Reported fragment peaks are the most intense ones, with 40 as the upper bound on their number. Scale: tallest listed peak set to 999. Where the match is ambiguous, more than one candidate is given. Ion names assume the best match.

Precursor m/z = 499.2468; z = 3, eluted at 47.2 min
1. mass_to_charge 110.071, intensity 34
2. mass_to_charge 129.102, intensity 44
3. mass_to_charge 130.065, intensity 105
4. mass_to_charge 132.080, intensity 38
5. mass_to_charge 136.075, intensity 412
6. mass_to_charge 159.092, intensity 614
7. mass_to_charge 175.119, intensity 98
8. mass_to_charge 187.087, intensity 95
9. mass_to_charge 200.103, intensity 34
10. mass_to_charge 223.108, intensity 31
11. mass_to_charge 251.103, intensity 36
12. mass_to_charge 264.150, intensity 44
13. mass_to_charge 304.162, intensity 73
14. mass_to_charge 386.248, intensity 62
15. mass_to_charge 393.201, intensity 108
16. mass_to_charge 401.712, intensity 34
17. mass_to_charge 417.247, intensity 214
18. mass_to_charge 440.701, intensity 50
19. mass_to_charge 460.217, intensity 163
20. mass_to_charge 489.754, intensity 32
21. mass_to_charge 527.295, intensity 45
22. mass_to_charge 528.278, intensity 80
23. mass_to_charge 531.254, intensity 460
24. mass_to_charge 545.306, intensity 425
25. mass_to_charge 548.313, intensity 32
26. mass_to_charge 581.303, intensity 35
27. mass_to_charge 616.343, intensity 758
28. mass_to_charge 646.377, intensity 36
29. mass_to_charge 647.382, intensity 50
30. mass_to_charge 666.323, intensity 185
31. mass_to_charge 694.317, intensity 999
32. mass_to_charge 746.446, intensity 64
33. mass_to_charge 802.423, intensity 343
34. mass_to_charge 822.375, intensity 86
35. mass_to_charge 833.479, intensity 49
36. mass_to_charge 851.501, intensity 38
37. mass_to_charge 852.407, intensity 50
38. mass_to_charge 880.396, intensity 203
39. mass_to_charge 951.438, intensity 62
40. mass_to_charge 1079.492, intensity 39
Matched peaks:
  694.317 b6
  616.343 y5
  159.092 immonium W
  531.254 b5
  545.306 y4
  136.075 immonium Y
  802.423 y6
  417.247 y3
  880.396 b7
  666.323 a6
  460.217 b4
  393.201 y6-NH3^2
  175.119 y1
  528.278 y4-NH3
  304.162 y2
  951.438 b8
  852.407 a7
  440.701 b7^2
  527.295 y4-H2O
  264.150 y4-H2O^2
  1079.492 b9
  200.103 int AQ
  401.712 y6^2
Peptide: RTSDAYWAQLER, near certain, 99%
Formula: C65H98N20O21 | Share of listed intensity explained: 86% | Bond coverage: 8 of 11 | Neutral mass: 1494.719 Da | Stretches of unproven order: R1-D4

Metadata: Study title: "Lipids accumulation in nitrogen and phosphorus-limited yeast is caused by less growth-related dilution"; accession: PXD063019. Species in the dataset: Yarrowia lipolytica and Rhodotorula toruloides. Proteolysis was carried out with trypsin. How were the ions fragmented? By HCD.